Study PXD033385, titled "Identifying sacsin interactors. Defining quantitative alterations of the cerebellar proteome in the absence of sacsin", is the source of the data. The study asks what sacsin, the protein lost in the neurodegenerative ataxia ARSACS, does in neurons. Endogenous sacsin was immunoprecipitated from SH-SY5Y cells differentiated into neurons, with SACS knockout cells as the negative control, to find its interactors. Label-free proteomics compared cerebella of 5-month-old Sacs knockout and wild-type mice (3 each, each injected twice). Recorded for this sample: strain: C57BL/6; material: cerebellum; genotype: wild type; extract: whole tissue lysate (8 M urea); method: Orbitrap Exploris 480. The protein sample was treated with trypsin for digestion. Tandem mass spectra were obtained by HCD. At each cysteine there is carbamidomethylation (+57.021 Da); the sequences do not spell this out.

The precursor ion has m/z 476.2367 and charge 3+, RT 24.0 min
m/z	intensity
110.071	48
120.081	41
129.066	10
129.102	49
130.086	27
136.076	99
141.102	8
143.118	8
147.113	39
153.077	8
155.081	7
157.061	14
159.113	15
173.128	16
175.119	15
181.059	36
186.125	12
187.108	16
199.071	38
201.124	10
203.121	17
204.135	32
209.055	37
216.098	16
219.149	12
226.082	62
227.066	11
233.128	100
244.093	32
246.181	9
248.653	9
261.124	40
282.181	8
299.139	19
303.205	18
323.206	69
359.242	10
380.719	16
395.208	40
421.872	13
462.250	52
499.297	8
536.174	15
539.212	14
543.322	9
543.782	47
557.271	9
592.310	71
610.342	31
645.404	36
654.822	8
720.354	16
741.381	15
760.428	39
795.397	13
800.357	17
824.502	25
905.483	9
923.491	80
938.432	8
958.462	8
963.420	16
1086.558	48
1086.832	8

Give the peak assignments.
[(147.113, "y1"), (204.135, "y2"), (303.205, "y3"), (645.404, "y6"), (323.206, "y6++"), (760.428, "y7"), (380.719, "y7++"), (923.491, "y8"), (462.250, "y8++"), (1086.558, "y9"), (543.782, "y9++"), (592.310, "y10++"), (395.208, "y10+++"), (244.093, "b2"), (129.102, "y1-H2O"), (130.086, "y1-NH3"), (186.125, "y2-H2O"), (187.108, "y2-NH3"), (905.483, "y8-H2O"), (226.082, "b2-H2O"), (227.066, "b2-NH3"), (216.098, "a2"), (233.128, "int. PY-CO"), (261.124, "int. PY"), (539.212, "int. PYYD"), (136.076, "immonium Y")]

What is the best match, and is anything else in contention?
ENPYYDSRVVGK
Confidence in the match: 0.99